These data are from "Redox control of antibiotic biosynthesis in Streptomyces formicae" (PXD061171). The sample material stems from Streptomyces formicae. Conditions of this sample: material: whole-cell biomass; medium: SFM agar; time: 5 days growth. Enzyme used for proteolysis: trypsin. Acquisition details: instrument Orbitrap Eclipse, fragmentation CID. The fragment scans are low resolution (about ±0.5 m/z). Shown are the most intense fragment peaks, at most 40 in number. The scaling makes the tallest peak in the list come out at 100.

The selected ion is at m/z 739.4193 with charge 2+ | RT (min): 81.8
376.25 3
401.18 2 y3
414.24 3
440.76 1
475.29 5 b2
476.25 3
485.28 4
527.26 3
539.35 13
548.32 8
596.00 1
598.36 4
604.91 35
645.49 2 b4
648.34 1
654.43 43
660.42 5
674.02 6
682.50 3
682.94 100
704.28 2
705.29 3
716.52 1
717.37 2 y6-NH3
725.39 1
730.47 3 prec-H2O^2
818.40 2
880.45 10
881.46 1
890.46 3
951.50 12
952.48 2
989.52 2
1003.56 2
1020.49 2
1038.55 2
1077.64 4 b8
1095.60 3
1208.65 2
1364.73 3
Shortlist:
1. [TMTpro]-LGGIVFADPER [60%]
Precursor neutral mass: 1476.824 Da